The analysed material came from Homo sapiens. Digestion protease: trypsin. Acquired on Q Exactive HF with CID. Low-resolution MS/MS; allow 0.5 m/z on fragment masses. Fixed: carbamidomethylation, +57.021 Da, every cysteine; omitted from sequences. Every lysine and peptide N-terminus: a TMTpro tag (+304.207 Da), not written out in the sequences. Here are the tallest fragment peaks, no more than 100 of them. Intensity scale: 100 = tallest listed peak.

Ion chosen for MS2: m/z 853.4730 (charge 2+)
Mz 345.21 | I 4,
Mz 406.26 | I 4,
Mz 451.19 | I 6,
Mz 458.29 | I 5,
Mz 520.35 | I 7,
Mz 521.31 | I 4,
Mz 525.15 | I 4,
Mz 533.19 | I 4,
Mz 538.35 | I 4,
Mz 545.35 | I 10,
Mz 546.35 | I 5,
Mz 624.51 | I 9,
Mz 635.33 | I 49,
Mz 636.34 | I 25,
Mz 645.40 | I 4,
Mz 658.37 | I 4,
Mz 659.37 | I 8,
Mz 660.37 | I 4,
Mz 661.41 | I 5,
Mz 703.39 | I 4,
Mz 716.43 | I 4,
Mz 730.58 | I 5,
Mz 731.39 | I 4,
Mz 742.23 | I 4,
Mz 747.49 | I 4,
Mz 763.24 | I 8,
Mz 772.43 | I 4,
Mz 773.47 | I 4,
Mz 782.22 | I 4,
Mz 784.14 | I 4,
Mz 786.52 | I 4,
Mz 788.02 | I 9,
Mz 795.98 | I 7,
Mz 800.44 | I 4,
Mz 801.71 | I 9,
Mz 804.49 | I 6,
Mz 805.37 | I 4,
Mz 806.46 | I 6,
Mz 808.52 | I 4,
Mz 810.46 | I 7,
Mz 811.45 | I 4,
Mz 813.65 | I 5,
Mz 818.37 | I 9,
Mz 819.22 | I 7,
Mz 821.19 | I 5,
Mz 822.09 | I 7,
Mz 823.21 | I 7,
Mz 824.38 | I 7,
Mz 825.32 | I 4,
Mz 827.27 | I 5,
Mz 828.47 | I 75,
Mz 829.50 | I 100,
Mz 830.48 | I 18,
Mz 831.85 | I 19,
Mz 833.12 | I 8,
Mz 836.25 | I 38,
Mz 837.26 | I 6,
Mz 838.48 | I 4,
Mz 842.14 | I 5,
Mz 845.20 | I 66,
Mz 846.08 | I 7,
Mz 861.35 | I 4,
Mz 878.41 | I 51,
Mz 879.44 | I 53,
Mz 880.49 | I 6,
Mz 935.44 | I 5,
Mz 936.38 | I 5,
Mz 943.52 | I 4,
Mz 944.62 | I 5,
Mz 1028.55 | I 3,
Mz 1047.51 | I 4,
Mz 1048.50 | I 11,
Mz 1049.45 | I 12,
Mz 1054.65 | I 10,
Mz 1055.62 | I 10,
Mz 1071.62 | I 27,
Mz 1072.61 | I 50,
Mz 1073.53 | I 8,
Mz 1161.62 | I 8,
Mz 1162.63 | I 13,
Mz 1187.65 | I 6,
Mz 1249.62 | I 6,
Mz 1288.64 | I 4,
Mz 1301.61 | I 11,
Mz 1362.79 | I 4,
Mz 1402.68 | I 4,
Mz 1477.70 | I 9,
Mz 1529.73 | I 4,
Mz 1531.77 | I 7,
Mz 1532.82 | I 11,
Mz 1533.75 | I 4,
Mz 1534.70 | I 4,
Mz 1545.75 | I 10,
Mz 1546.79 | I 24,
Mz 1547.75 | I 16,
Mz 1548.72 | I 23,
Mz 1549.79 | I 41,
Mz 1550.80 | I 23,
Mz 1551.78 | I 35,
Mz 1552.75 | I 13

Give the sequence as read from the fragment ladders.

The precursor's neutral mass is 1704.931 Da, given m/z 853.4730 and charge 2+.

We read the y series from the C-terminus, starting from water plus a proton (19.018):
y ion 458.29: +439.27 = a stretch that the mass alone does not identify
y ion 545.35: +87.06 = S
y ion 658.37: +113.02 = L/I
y ion 828.47: +170.10 = a gap that fits A + V, or G + L/I (order open)
y ion 943.52: +115.05 = D
y ion 1071.62: +128.10 = Q
Mass difference, last y ion to MH+: 634.32 = a stretch that the mass alone does not identify

b ladder, starting at 1.007 for a proton, read from the N-terminus:
b1 406.26: +405.25 = T with the terminal +304.21
b2 520.35: +114.09 = N
b3 635.33: +114.98 = D
b5 878.41: +243.08 = a gap that fits D + Q, or E + N, or G + W, or R + S (order open)
b6 935.44: +57.03 = G
b7 1048.50: +113.06 = L/I
b8 1161.62: +113.12 = L/I
b ion 1531.77: +370.15 = a stretch that the mass alone does not identify
Whole peptide (MH+, less water) minus the last b ion: 156.16 = R

Given the precursor mass, the b ion at 1531.77 and the y ion at 458.29 break bonds that are 283.11 apart: a gap that fits P + W (order open)

That gives TNDQDGLLS[283.11]R; these steps do not settle the rest. L is written for L/I.

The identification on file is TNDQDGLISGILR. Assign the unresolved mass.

GIL weighs 283.190, for the gap of 283.11.
Whole peptide: calculated 1704.933 Da, measured 1704.931.

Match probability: 99%
Matched peaks: 406.26: b1+ | 458.29: y4+ | 520.35: b2+ | 545.35: y5+ | 635.33: b3+ | 636.34: b3+ iso1 | 658.37: y6+ | 810.46: y8-H2O+ | 828.47: y8+ | 861.35: b5-NH3+ | 878.41: b5+ | 935.44: b6+ | 943.52: y9+ | 1048.50: b7+ | 1054.65: y10-NH3+ | 1071.62: y10+ | 1161.62: b8+ | 1288.64: b10-NH3+ | 1531.77: b12+